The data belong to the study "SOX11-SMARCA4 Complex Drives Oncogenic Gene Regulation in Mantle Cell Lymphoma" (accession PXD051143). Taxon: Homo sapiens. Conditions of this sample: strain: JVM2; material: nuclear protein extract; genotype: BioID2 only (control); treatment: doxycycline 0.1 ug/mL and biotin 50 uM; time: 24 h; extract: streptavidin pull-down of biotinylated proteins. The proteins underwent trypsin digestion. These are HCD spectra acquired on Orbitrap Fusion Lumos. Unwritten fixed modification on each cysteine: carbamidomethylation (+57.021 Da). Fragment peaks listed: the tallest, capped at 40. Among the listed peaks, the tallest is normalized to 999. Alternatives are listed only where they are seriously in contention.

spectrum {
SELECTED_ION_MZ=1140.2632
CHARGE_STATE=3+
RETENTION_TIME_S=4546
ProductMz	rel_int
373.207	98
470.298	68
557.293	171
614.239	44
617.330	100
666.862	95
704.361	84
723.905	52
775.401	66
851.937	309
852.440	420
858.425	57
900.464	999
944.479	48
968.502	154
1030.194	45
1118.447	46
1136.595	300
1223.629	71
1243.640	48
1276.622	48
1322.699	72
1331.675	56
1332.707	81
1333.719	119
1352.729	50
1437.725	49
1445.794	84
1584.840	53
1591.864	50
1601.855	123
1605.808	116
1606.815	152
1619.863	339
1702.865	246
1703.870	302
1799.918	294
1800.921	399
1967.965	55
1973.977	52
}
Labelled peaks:
m/z 373.207: y3
m/z 470.298: b4
m/z 557.293: y5
m/z 617.330: b12++
m/z 666.862: b13++
m/z 704.361: y6
m/z 775.401: y7
m/z 851.937: y16++
m/z 852.440: y16++ 13C
m/z 900.464: y17++
m/z 968.502: b9
m/z 1136.595: b11
m/z 1223.629: y11
m/z 1322.699: y12
m/z 1332.707: b13
m/z 1333.719: b13 13C
m/z 1437.725: y13
m/z 1445.794: b14
m/z 1591.864: a16
m/z 1601.855: b16-H2O
m/z 1605.808: y15
m/z 1606.815: y15 13C
m/z 1619.863: b16
m/z 1702.865: y16
m/z 1703.870: y16 13C
m/z 1799.918: y17
m/z 1800.921: y17 13C
m/z 1973.977: y19
Peptide: KILDPNTGEPAPVLSSPPPADVSTFLAFPSPEK (secure)
PTMs: none
Chemical formula: C157H244N36O49
Calculated mass: 3417.7708 Da
Intensity explained: 90%
From protein: Ran GTPase-activating protein 1 (RANGAP1, P46060)
Species: Homo sapiens
Neutral mass: 3417.768 Da
Residues the ladder does not order: K1-D4, P5-E9, P10-A11, P19-A20, S23-L26, P29-S30, P31-K33